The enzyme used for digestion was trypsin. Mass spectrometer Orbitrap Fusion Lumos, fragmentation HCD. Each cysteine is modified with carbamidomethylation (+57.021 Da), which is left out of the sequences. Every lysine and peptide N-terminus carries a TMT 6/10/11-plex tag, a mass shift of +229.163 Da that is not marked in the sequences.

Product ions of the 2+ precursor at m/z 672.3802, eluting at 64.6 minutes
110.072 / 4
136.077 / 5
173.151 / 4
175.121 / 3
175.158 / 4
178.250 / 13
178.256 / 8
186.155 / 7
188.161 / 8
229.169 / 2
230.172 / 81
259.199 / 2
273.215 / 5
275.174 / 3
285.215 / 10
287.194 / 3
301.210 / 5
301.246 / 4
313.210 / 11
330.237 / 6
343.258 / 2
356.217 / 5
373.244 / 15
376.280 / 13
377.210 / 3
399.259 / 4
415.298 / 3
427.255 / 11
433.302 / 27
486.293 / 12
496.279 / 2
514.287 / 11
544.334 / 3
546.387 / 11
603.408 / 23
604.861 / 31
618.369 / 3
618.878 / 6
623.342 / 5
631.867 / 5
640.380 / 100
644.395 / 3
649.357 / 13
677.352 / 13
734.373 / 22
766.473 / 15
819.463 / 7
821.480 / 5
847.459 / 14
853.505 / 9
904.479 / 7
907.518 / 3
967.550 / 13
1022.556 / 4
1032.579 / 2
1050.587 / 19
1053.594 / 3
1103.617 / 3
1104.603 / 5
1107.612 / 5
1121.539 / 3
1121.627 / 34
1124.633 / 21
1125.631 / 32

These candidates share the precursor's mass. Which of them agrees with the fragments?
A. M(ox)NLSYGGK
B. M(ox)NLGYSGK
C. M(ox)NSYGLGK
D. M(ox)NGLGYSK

C. b and y ions matched in the spectrum: 6 for A, 6 for B, 9 for C and 5 for D.

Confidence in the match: 0.99
Assignments: y1 = 376.280, y2 = 433.302, y3 = 546.387, y4 = 603.408, y5 = 766.473, y6 = 853.505, y6^2+ = 427.255, y7 = 967.550, b1 = 377.210, b3-64 = 514.287, b4-64 = 677.352, b5-64 = 734.373, b6-64 = 847.459, b7-64 = 904.479, p-64^2+ = 640.380, Imm-Y = 136.077, whole tag = 230.172